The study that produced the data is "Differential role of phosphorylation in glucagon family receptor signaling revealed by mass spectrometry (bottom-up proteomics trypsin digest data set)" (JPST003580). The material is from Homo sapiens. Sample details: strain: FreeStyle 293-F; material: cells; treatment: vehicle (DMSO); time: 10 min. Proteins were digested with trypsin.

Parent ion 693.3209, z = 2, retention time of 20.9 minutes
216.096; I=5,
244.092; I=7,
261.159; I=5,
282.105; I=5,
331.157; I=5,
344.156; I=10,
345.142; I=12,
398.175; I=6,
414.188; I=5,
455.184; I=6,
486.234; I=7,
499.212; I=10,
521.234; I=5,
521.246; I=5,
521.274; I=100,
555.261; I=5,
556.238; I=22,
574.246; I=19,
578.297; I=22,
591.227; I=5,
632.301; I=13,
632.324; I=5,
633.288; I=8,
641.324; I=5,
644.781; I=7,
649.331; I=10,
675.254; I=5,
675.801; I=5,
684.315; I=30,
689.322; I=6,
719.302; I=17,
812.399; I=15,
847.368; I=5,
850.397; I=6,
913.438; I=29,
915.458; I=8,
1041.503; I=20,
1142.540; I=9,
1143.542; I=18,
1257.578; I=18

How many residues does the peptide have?
Residue count: 11.

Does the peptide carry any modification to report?
Yes. Modification entry: carbamidomethylation on the N-terminus.

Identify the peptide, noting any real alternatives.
{"(cam)-ADTQTYQPYNK": "fairly high, 90%"}

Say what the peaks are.
261.159 y2, 521.274 y4, 649.331 y5, 812.399 y6, 913.438 y7, 1041.503 y8, 521.246 y8++, 1142.540 y9, 1257.578 y10, 244.092 b2, 345.142 b3, 574.246 b5, 632.301 y5-NH3, 455.184 b4-H2O, 556.238 b5-H2O, 719.302 b6-H2O, 847.368 b7-H2O, 216.096 a2, 684.315 precursor-H2O++, 521.234 int(QTYQ)

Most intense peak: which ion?
Identity of m/z 521.274: y4 - the last 4 residues (PYNK), charge 1+.

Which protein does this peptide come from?
Enhancer of rudimentary homolog (ERH, P84090), residues 74 to 84.